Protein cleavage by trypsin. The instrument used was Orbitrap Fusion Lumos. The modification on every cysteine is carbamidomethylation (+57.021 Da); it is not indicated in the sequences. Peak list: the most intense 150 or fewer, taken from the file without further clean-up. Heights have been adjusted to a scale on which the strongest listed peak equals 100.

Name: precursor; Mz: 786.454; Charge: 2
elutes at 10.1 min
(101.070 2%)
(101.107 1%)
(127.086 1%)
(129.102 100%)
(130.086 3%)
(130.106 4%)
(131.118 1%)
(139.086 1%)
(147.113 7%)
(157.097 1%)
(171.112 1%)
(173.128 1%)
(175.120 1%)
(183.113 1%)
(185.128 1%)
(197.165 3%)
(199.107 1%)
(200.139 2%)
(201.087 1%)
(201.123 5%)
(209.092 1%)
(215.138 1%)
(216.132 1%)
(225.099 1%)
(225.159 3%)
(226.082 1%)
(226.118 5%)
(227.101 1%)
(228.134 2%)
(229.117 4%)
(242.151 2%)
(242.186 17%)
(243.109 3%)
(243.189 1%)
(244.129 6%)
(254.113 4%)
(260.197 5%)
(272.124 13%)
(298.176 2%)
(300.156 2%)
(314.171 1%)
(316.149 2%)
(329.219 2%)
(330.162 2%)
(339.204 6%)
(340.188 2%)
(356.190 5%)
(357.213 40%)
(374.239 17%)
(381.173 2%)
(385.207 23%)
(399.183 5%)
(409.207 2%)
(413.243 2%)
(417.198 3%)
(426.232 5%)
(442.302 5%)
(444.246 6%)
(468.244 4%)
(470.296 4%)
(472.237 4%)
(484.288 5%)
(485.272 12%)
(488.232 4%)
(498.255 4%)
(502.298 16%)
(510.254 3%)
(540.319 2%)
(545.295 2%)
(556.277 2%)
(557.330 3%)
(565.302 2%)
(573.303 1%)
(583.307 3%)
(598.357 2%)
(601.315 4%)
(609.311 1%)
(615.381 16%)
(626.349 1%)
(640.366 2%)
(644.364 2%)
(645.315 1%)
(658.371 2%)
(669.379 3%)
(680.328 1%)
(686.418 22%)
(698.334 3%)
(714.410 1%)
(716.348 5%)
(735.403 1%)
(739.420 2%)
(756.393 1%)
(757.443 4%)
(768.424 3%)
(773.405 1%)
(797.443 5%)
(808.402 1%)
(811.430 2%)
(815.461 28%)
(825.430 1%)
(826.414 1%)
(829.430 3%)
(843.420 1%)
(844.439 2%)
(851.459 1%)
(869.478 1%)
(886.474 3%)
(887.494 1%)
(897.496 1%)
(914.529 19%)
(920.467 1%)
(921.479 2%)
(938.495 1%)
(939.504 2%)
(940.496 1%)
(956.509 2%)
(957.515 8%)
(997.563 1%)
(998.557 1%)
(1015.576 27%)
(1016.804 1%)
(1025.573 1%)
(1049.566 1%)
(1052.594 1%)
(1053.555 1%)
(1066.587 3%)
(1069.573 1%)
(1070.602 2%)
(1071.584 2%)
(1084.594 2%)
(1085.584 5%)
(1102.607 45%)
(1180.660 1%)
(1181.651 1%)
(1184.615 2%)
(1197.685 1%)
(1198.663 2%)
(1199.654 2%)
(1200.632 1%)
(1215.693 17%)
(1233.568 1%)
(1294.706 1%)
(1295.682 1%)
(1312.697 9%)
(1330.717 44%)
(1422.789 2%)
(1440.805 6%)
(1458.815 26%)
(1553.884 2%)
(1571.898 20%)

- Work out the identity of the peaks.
  147.113 is y1 +K; 260.197 is y2 +L; 374.239 is y3 +N; 502.298 is y4 +Q; 615.381 is y5 +L; 686.418 is y6 +A; 815.461 is y7 +E; 914.529 is y8 +V; 1015.576 is y9 +T; 1102.607 is y10 +S; 1215.693 is y11 +L; 1330.717 is y12 +D; 1458.815 is y13 +K; 242.186 is b2 +IK; 357.213 is b3 +D; 470.296 is b4 +L; 557.330 is b5 +S; 658.371 is b6 +T; 757.443 is b7 +V; 957.515 is b9 +EA; 1070.602 is b10 +L; 1198.663 is b11 +Q; 1312.697 is b12 +N; 129.102 is y1-H2O; 130.086 is y1-NH3; 484.288 is y4-H2O; 485.272 is y4-NH3; 598.357 is y5-NH3; 797.443 is y7-H2O; 897.496 is y8-NH3; 997.563 is y9-H2O; 998.557 is y9-NH3; 1084.594 is y10-H2O; 1085.584 is y10-NH3; 1197.685 is y11-H2O; 1440.805 is y13-H2O; 225.159 is b2-NH3; 339.204 is b3-H2O; 340.188 is b3-NH3; 640.366 is b6-H2O; 939.504 is b9-H2O; 940.496 is b9-NH3; 1052.594 is b10-H2O; 1180.660 is b11-H2O; 1294.706 is b12-H2O; 1295.682 is b12-NH3; 329.219 is a3; 442.302 is a4; 1571.898 is precursor; 173.128 is internal LS-CO; 183.113 is internal LS-H2O; 185.128 is internal AL; 200.139 is internal NL-CO; 201.087 is internal EA; 201.123 is internal LS; 216.132 is internal KD-CO; 228.134 is internal NL; 229.117 is internal DL; 242.151 is internal LQ; 243.109 is internal QN; 244.129 is internal KD; 300.156 is internal VEA; 314.171 is internal EAL; 316.149 is internal DLS; 330.162 is internal TVE; 356.190 is internal LQN; 417.198 is internal DLST; 444.246 is internal KDLS; 101.070 is imm(Q); 101.107 is imm(K); 130.106 is y1-H2O 13C; 243.189 is b2 13C

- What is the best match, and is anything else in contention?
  {"IKDLSTVEALQNLK": 0.99}